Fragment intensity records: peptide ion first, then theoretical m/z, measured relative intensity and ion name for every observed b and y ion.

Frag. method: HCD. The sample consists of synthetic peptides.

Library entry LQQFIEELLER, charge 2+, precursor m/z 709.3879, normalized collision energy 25
175.119[7] y1, 242.150[87] b2, 304.162[12] y2, 370.208[36] b3, 394.711[1] y6++, 417.246[14] y3, 451.253[1] y7++, 517.277[17] b4, 524.787[1] y8++, 530.330[12] y4,
588.817[19] y9++, 630.361[10] b5, 652.846[11] y10++, 659.372[19] y5, 759.404[4] b6, 788.415[55] y6, 888.446[3] b7, 901.499[46] y7, 1001.530[4] b8, 1048.567[63] y8,
1114.614[2] b9, 1176.626[100] y9, 1243.657[1] b10, 1304.684[1] y10

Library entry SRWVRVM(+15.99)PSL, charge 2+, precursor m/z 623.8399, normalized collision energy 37
132.102[15] y1, 219.134[28] y2, 244.140[35] b2, 316.187[100] y3, 343.198[83] b5++, 392.732[23] b6++, 430.220[13] b3, 529.288[23] b4, 1003.539[18] y8

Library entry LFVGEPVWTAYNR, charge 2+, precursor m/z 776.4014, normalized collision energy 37
175.119[46] y1, 261.160[55] b2, 523.262[11] y4, 624.310[22] y5, 810.389[29] y6, 909.458[12] y7, 1006.510[100] y8, 1135.553[11] y9, 1192.575[27] y10, 1291.643[18] y11

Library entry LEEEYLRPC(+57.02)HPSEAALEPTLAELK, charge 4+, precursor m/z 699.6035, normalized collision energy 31
147.113[14] y1, 243.134[24] b2, 260.197[17] y2, 372.177[3] b3, 386.234[63] y7++, 389.239[6] y3, 460.277[18] y4, 547.584[2] b13+++, 571.263[13] b14+++, 573.361[15] y5,
594.942[3] b15+++, 664.309[6] b10++, 674.408[20] y6, 712.835[3] b11++, 734.898[3] y14++, 756.351[6] b12++, 771.461[82] y7, 820.872[14] b13++, 851.760[8] y22+++, 856.391[48] b14++,
883.443[6] y16++, 891.909[100] b15++, 900.504[10] y8, 933.468[7] b7, 948.451[29] b16++, 1012.973[24] b17++, 1327.610[10] b10